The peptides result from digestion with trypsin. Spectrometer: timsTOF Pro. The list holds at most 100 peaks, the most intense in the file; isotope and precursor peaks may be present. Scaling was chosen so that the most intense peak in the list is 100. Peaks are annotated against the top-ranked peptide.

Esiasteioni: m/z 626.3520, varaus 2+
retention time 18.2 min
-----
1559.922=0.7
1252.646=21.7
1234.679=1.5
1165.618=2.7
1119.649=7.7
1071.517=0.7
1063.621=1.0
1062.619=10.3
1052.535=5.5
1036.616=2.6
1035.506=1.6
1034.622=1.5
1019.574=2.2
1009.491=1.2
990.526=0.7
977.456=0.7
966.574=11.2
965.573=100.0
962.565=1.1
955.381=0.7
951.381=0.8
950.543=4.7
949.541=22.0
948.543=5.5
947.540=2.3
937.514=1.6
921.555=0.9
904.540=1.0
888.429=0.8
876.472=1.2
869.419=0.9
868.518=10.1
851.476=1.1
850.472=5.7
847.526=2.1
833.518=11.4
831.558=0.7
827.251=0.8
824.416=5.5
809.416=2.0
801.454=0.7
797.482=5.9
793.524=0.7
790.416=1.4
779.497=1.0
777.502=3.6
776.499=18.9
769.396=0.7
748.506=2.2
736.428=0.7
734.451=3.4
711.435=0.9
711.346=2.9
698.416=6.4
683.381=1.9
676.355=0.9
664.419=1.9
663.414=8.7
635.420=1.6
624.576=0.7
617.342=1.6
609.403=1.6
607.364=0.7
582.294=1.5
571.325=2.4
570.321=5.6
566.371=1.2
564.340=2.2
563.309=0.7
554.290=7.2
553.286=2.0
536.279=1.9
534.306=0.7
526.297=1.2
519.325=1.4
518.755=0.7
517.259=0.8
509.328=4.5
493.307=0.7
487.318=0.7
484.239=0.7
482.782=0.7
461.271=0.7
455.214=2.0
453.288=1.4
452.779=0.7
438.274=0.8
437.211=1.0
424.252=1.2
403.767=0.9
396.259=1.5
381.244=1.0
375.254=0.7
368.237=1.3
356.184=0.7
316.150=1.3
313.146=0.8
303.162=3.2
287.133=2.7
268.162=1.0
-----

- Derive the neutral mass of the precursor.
  Taking the proton mass 1.00728 off the m/z and then multiplying by 2 gives 1250.689 Da.

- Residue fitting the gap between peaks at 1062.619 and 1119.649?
  The match is glycine (G): gap 57.030, residue mass 57.021.

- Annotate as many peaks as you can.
  268.16	internal-PAV
287.13	b4
303.16	y3
381.24	internal-PAVI
396.26	internal-PAVK
437.21	b6-H2O
493.31	internal-PAVKP
526.30	a7
536.28	b7-H2O
554.29	b7
570.32	y6
571.33	y6 M+1
617.34	prec-H2O 2+
698.42	y7
797.48	y8
850.47	b10
851.48	b10 M+1
868.52	y9
948.54	y10-NH3
949.54	b11
950.54	b11 M+1
965.57	y10
966.57	y10 M+1
1019.57	y11-NH3
1034.62	a12
1036.62	y11
1062.62	b12
1063.62	b12 M+1
1119.65	b13

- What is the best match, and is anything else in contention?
  SGAAPAVKPAVIGN - confident, 99%

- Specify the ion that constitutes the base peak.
  That's y10 at m/z 965.573, in other words the last 10 residues (PAVKPAVIGN), charge 1+.

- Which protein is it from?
  Uncharacterized protein (PDIGIT_LOCUS565, A0A9W4XD78), residues 211 to 224.